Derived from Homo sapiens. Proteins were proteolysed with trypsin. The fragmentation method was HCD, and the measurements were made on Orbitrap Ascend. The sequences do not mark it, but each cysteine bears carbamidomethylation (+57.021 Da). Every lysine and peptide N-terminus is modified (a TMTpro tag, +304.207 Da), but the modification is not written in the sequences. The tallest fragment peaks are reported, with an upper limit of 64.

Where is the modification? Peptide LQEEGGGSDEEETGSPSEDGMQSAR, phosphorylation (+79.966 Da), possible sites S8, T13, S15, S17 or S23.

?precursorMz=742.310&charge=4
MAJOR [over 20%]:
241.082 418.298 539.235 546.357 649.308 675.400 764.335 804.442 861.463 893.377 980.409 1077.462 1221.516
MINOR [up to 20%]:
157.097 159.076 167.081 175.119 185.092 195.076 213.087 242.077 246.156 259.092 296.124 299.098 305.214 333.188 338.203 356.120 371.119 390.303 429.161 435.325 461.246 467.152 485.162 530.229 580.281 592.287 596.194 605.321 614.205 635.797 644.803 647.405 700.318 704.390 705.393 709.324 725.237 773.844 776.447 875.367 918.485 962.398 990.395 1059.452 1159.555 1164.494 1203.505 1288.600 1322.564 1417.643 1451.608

The site is S8: LQEEGGGS(ph)DEEETGSPSEDGMQSAR. ion(s): y13 at 1322.564 and y14 at 1451.608 | fits: S8 | does not fit: T13. The signal assigned to y11 at 1164.494, y12 at 1221.516 and y13 at 1322.564 is compatible with S8 and not with S15. Localization to S8 is in line with y10++ at 539.235, y9 at 980.409 and y10 at 1077.462; localization to S17 is not.

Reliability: secure, 99%
Fragment assignments: 157.097 -> int. SP-CO | 159.076 -> int. TG | 167.081 -> int. SP-H2O | 175.119 -> y1 | 185.092 -> int. SP | 241.082 -> int. EE-H2O | 246.156 -> y2 | 259.092 -> int. EE | 305.214 -> whole tag | 333.188 -> y3 | 390.303 -> a1 | 418.298 -> b1 | 429.161 -> int. PSED | 461.246 -> y4 | 530.229 -> y10-H2O++ | 539.235 -> y10++ | 546.357 -> b2 | 592.287 -> y5 | 647.405 -> a3 | 649.308 -> y6 | 675.400 -> b3 | 764.335 -> y7 | 776.447 -> a4 | 804.442 -> b4 | 861.463 -> b5 | 875.367 -> y8-H2O | 893.377 -> y8 | 918.485 -> b6 | 962.398 -> y9-H2O | 980.409 -> y9 | 1059.452 -> y10-H2O | 1077.462 -> y10 | 1159.555 -> b9-H3PO4 | 1164.494 -> y11 | 1203.505 -> y12-H2O | 1221.516 -> y12 | 1288.600 -> b10-H3PO4 | 1322.564 -> y13 | 1417.643 -> b11-H3PO4 | 1451.608 -> y14